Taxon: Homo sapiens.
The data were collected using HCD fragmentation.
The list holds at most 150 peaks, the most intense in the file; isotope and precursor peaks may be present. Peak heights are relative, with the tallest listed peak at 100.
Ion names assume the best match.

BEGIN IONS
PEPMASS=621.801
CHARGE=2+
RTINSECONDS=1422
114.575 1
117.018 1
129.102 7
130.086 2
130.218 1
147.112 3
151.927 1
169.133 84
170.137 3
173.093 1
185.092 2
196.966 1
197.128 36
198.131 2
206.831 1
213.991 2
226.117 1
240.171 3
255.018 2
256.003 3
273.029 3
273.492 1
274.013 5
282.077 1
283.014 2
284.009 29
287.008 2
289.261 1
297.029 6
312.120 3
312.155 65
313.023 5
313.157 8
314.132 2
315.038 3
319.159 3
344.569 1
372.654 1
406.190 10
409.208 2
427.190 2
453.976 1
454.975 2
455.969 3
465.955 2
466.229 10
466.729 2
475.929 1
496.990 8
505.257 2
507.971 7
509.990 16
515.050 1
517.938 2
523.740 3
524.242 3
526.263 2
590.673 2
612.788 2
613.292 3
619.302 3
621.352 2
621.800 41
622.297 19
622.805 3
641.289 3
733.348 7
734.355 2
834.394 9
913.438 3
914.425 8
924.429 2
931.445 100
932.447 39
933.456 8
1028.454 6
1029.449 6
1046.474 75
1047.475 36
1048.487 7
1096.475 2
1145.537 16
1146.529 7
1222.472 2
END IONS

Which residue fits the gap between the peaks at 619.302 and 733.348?
It works out to 114.046, which fits asparagine (N) (residue mass 114.043).

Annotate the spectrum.
y1-H2O+ 129.102
y1-NH3+ 130.086
y1+ 147.112
a2+ 169.133
a2+ isotope 170.137
b2+ 197.128
b2+ isotope 198.131
b3+ 312.155
b3+ isotope 313.157
internal DPT 314.132
y3+ 319.159
y4+ 406.190
b4+ 409.208
internal PTNN 427.190
y9++ 466.229
y9++ isotope 466.729
y5+ 505.257
y10++ 523.740
y10++ isotope 524.242
internal PTNNV 526.263
p-H2O++ 612.788
p-NH3++ 613.292
y6+ 619.302
p++ 621.800
p++ isotope 622.297
y7+ 733.348
y7+ isotope 734.355
y8+ 834.394
y9-H2O+ 913.438
y9-NH3+ 914.425
b9+ 924.429
y9+ 931.445
y9+ isotope 932.447
y9+ 2nd isotope 933.456
y10-H2O+ 1028.454
y10-NH3+ 1029.449
y10+ 1046.474
y10+ isotope 1047.475
y10+ 2nd isotope 1048.487
b11+ 1096.475
y11+ 1145.537

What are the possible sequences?
PVDPTNNVSGDK
Est. probability: 99%

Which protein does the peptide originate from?
2'-5'-oligoadenylate synthase 2 (OAS2, P29728), residues 294 to 305.